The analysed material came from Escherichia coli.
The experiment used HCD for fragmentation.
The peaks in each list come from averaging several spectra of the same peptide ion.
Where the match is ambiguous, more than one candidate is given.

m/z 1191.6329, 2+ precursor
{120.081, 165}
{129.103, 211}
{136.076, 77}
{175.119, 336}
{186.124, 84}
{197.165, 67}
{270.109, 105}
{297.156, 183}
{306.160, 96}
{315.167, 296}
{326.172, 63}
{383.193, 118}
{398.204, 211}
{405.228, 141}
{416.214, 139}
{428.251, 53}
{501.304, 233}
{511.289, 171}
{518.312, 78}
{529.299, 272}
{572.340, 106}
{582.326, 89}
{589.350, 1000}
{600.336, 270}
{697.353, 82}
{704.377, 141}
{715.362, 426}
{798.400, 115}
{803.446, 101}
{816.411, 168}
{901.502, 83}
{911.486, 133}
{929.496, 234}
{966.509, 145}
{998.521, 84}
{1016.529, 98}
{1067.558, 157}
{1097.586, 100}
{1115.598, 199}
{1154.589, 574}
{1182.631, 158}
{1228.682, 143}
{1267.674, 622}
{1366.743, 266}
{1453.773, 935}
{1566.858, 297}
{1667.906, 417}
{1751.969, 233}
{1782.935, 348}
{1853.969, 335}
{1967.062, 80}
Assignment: KGETLADTISVISTYVDAIVMR (confidence 99%)
Molecular formula: C104H176N26O35S; Theoretical neutral mass: 2381.2512 Da; Share of listed intensity explained: 91%; Bonds covered: 20 of 21; Protein: Aspartate carbamoyltransferase catalytic subunit (pyrB, P0A786)
Matched peaks:
ion	m/z
immonium Y	136.076
y1	175.119
b2	186.124
b3-H2O	297.156
y2	306.160
b3	315.167
b4-H2O	398.204
y3	405.228
b4	416.214
a5	501.304
b5-H2O	511.289
y4	518.312
b5	529.299
a6	572.340
b6-H2O	582.326
y5	589.350
b6	600.336
b7-H2O	697.353
y6	704.377
b7	715.362
b8-H2O	798.400
y7	803.446
b8	816.411
a9	901.502
b9-H2O	911.486
b9	929.496
y8	966.509
b10-H2O	998.521
b10	1016.529
y9	1067.558
b11-H2O	1097.586
b11	1115.598
y10	1154.589
parent-H2O²⁺	1182.631
b12	1228.682
y11	1267.674
y12	1366.743
y13	1453.773
y14	1566.858
y15	1667.906
y16	1782.935
y17	1853.969
y18	1967.062